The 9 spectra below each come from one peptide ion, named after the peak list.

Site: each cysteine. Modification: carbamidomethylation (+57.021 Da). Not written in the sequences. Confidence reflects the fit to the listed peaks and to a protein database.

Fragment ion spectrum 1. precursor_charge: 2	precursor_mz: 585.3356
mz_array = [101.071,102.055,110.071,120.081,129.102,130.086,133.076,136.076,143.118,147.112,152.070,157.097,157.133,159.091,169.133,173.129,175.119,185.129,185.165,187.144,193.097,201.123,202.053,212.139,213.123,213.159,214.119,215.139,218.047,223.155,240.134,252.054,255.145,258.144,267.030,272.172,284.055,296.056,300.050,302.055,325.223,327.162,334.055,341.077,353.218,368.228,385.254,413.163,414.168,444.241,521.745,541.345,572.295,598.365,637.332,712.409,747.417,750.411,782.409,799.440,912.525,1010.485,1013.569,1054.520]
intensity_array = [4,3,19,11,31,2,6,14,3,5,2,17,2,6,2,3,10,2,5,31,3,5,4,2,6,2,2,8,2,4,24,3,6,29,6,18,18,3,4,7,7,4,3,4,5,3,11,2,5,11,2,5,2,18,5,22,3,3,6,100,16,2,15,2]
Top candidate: GVTISNGGVLPR 99%
Mods: none; Mass error: +0.2 ppm; Source protein: Core histone macro-H2A.2 isoform X1 (macroh2a2, A0AC58H129); Residues: 97-108; Species: Danio rerio; Stretches of unproven order: G1-V2, G8-V9
Labelled peaks: a2 at 129.10; b2 at 157.10; int(VT-28) at 173.13; y1 at 175.12; int(VL-28) at 185.17; int(TI-28) at 187.14; int(VT) at 201.12; int(VL) at 213.16; int(GGV) at 214.12; int(TI) at 215.14; b3-18 at 240.13; y2-17 at 255.15; b3 at 258.14; y2 at 272.17; b4-18 at 353.22; y3-17 at 368.23; y3 at 385.25; y5 at 541.35; y6 at 598.37; y7 at 712.41; y8-17 at 782.41; y8 at 799.44; y9 at 912.53; y10 at 1013.57

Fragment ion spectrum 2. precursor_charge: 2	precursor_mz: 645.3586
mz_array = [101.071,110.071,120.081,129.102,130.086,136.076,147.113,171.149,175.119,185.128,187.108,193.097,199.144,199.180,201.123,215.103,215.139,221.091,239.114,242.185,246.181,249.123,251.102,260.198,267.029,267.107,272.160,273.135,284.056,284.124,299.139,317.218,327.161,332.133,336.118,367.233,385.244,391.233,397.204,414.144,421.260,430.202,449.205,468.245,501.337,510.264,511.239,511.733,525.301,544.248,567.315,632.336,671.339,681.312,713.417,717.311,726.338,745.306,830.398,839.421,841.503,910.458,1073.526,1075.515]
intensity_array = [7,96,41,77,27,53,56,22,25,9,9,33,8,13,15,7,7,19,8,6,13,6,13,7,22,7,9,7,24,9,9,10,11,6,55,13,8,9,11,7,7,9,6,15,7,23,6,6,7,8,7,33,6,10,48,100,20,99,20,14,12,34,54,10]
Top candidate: GYDLKPDAIAVK 99%
Mods: none; Mass error: -0.0 ppm; Source protein: Nebulin isoform X1 (neb, A0AC58GGB3); Residues: 791-802; Species: Danio rerio; Stretches of unproven order: G1-Y2, P6-D7, A8-I9
Labelled peaks: y1-18 at 129.10; y1-17 at 130.09; imm. Y at 136.08; y1 at 147.11; a2 at 193.10; b2 at 221.09; y2 at 246.18; int(PDA) at 284.12; y3 at 317.22; b3 at 336.12; int(PDAI) at 397.20; y8^2 at 421.26; b4 at 449.21; int(PDAIA) at 468.25; y5 at 501.34; int(PDAIAV) at 567.32; y7 at 713.42; y8 at 841.50

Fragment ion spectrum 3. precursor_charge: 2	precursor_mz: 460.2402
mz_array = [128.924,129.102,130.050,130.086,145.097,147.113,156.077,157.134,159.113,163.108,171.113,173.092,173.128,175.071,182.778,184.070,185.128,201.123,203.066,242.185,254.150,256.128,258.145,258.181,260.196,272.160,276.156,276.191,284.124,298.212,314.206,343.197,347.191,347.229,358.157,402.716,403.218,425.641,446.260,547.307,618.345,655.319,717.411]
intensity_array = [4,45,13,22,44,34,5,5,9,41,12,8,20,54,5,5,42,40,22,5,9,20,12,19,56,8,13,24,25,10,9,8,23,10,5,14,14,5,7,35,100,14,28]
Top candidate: DSVATVAEK 99%
Mods: none; Mass error: +0.0 ppm; Source protein: Beta-synuclein (sncb, Q7SX92); Residues: 46-54; Species: Danio rerio; Stretches of unproven order: D1-S2
Labelled peaks: y1-18 at 129.10; y1-17 at 130.09; int(AT-28) at 145.10; y1 at 147.11; int(VA) at 171.11; int(AT) at 173.09; int(TV-28) at 173.13; a2 at 175.07; int(TV) at 201.12; b2 at 203.07; int(VAT-18) at 254.15; y2-18 at 258.15; int(VAT) at 272.16; y2 at 276.16; b3-18 at 284.12; int(ATVA) at 343.20; y3 at 347.19; y4 at 446.26; y5 at 547.31; y6 at 618.35; y7 at 717.41

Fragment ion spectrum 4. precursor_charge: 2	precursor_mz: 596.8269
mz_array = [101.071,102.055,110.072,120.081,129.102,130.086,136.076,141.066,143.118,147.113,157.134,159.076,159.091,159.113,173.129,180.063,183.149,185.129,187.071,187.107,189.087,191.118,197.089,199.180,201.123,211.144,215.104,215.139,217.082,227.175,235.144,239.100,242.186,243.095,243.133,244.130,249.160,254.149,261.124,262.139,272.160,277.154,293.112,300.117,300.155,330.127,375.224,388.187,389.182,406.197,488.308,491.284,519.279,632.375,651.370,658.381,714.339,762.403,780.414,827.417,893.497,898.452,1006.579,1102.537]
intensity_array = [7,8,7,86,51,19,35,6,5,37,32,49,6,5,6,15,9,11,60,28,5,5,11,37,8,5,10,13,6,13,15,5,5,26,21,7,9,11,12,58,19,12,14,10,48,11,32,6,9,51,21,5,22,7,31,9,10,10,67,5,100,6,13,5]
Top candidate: DAIIEYLLDK 99%
Mods: none; Mass error: +0.5 ppm; Source protein: Replication termination factor 2 (rtf2, Q7ZW03); Residues: 60-69; Species: Danio rerio; Stretches of unproven order: D1-A2
Labelled peaks: imm. E at 102.06; y1-18 at 129.10; y1-17 at 130.09; imm. Y at 136.08; y1 at 147.11; int(AI-28) at 157.13; a2 at 159.08; int(AI) at 185.13; b2 at 187.07; int(II-28) at 199.18; int(IE-28) at 215.14; int(II) at 227.18; int(IE) at 243.13; y2-18 at 244.13; int(YL-28) at 249.16; y2 at 262.14; a3 at 272.16; int(YL) at 277.15; int(EY) at 293.11; b3 at 300.16; y3 at 375.22; int(IEY-18) at 388.19; int(IEY) at 406.20; y4 at 488.31; int(IIEY) at 519.28; y5 at 651.37; y6-18 at 762.40; y6 at 780.41; y7 at 893.50; y8 at 1006.58

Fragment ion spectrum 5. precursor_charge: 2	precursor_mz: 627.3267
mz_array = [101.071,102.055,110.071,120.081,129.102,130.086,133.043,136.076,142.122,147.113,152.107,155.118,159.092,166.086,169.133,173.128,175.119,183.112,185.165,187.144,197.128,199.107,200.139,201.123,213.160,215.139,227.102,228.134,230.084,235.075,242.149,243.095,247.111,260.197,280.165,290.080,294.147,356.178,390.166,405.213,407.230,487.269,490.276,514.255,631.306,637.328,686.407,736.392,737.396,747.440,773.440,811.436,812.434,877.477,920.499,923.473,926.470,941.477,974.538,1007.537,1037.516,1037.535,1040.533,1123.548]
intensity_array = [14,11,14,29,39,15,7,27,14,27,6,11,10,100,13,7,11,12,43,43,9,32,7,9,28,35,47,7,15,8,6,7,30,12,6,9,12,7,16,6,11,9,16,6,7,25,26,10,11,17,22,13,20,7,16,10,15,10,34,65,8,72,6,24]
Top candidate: VM[Oxidation]SFSPVTELK 99%
Mods: oxidation on M2; Mass error: +1.2 ppm; Source protein: ATP-dependent 6-phosphofructokinase (pfklb, A0A0R4ID68); Residues: 715-725; Species: Danio rerio; Stretches of unproven order: V1-M2, P6-E9
Labelled peaks: imm. E at 102.06; imm. F at 120.08; y1-18 at 129.10; y1-17 at 130.09; y1 at 147.11; b2-64 at 183.11; b2 at 247.11; y2 at 260.20; y6 at 686.41; y7 at 773.44; y8 at 920.50; y9 at 1007.54

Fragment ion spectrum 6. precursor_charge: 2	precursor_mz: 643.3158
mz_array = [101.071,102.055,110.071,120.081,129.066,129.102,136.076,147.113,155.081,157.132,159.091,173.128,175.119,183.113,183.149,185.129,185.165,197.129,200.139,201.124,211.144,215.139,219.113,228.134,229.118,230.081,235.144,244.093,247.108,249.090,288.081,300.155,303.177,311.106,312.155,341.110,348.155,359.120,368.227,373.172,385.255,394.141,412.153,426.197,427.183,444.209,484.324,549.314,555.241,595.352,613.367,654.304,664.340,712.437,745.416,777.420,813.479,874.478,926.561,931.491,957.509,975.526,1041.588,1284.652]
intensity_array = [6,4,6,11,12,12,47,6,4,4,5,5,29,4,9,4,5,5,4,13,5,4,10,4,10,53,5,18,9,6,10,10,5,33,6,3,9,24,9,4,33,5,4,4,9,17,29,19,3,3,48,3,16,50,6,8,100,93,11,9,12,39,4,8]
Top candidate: YM[Oxidation]TPIDFVQR 99%
Mods: oxidation on M2; Mass error: -0.2 ppm; Source protein: Calcium-binding mitochondrial carrier protein Aralar1 (slc25a12, Q6PFM3); Residues: 34-43; Species: Danio rerio; Stretches of unproven order: Y1-M2, F7-V8
Labelled peaks: imm. Q at 101.07; imm. F at 120.08; imm. Y at 136.08; y1 at 175.12; b2-64 at 247.11; y2 at 303.18; b2 at 311.11; b3-64 at 348.16; b3-18 at 394.14; b3 at 412.15; y4 at 549.31; y5 at 664.34; y6 at 777.42; y7 at 874.48; y8-18 at 957.51; y8 at 975.53

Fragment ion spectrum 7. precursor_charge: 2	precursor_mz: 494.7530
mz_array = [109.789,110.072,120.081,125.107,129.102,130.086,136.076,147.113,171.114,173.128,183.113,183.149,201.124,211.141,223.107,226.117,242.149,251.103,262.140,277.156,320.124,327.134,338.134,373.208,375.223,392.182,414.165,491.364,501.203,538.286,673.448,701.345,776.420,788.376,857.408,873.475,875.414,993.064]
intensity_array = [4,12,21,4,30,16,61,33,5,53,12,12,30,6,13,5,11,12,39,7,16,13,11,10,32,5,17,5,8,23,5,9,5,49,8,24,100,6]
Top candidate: ISSYYLDK 99%
Mods: none; Mass error: +0.1 ppm; Source protein: Myomesin 2a (myom2a, E7EYE1); Residues: 717-724; Species: Danio rerio; Stretches of unproven order: none
Labelled peaks: y1-18 at 129.10; y1-17 at 130.09; imm. Y at 136.08; y1 at 147.11; a2 at 173.13; b2-18 at 183.11; b2 at 201.12; int(SY-28) at 223.11; int(SY) at 251.10; y2 at 262.14; int(YL) at 277.16; int(SSY-18) at 320.12; int(YY) at 327.13; int(SSY) at 338.13; y3 at 375.22; int(YLD) at 392.18; int(SYY) at 414.17; y4 at 538.29; y5 at 701.35; y6 at 788.38; y7-18 at 857.41; y7 at 875.41

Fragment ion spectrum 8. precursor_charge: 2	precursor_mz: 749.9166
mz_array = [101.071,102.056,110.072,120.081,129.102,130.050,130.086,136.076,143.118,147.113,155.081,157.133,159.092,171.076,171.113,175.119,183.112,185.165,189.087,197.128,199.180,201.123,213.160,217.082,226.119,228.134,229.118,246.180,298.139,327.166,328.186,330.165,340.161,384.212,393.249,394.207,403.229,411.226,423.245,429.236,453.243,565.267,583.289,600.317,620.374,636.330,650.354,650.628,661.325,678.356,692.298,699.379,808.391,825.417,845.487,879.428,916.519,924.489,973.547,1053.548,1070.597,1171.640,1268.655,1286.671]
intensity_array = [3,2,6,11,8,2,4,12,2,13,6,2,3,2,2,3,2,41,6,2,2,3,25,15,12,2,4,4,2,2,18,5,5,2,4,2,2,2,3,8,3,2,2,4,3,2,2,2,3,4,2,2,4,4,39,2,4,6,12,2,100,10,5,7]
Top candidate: VLDTPGAPQNLFVK 99%
Mods: none; Mass error: -0.3 ppm; Source protein: Titin isoform X1 (ttn.2, A0AC58GHF7); Residues: 22810-22823; Species: Danio rerio; Stretches of unproven order: V1-L2, P8-Q9, N10-L11
Labelled peaks: imm. Q at 101.07; imm. F at 120.08; y1-18 at 129.10; y1-17 at 130.09; y1 at 147.11; int(PG) at 155.08; a2 at 185.17; int(DT-28) at 189.09; int(LD-28) at 201.12; b2 at 213.16; int(DT) at 217.08; int(PQ) at 226.12; int(NL) at 228.13; int(LD) at 229.12; y2 at 246.18; int(TPGA) at 327.17; b3 at 328.19; int(LDT) at 330.17; int(PQN) at 340.16; y3 at 393.25; b4-18 at 411.23; y7^2 at 423.25; b4 at 429.24; int(PQNL) at 453.24; int(PQNLF) at 600.32; y5 at 620.37; b7-18 at 636.33; int(PQNLFV) at 699.38; y7 at 845.49; y8 at 916.52; y9 at 973.55; y10 at 1070.60; y11 at 1171.64; y12-18 at 1268.66; y12 at 1286.67

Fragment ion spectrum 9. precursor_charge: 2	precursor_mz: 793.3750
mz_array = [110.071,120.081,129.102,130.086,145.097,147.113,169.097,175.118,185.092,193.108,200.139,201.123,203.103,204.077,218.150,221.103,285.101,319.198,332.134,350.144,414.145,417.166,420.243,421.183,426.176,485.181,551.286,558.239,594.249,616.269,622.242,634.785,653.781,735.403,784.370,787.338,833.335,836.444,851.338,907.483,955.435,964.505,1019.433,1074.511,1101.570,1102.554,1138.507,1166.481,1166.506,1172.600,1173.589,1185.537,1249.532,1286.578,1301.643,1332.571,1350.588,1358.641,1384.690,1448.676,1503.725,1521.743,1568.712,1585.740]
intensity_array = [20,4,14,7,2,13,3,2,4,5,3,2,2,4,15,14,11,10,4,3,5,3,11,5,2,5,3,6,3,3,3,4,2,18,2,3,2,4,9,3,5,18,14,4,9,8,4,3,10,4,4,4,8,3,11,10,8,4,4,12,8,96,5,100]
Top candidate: HM[Oxidation]EAHGATPAFTTAK 99%
Mods: oxidation on M2; Mass error: -0.0 ppm; Source protein: Hydroxysteroid dehydrogenase-like protein 2 (hsdl2, Q6P5L8); Residues: 284-298; Species: Danio rerio; Stretches of unproven order: P9-A10
Labelled peaks: imm. H at 110.07; imm. F at 120.08; y1-18 at 129.10; y1-17 at 130.09; y1 at 147.11; int(PA) at 169.10; int(TT-18) at 185.09; y2-18 at 200.14; y2-17 at 201.12; int(TT) at 203.10; y2 at 218.15; b2-64 at 221.10; b2 at 285.10; y3 at 319.20; b3-64 at 350.14; b3 at 414.15; b8-18^2 at 417.17; y4 at 420.24; b4-64 at 421.18; b8^2 at 426.18; b4 at 485.18; y11^2 at 551.29; b5-64 at 558.24; b5 at 622.24; y7 at 735.40; p-18^2 at 784.37; b8-18 at 833.34; y8 at 836.44; b8 at 851.34; y9 at 907.48; b10-64 at 955.44; y10 at 964.51; b10 at 1019.43; y11 at 1101.57; a11 at 1138.51; b11 at 1166.51; y12 at 1172.60; b12-18 at 1249.53; y13 at 1301.64; b13-18 at 1350.59; y14-64 at 1384.69; y14 at 1448.68; p at 1585.74

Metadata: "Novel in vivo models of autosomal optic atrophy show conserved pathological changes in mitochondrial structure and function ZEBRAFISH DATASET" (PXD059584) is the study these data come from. Species of origin: Danio rerio. 25 larval heads lysed in LYSE buffer with beads and sonication; iST kit (PreOmics) digestion; C18 nano-LC (Ultimate 3000 RSLCnano) on Q Exactive, HCD; MaxQuant label-free quantification. Digestion protease: trypsin. The spectra were recorded on Q Exactive. Fragment peaks have been charge-reduced to 1+ wherever their charge could be determined.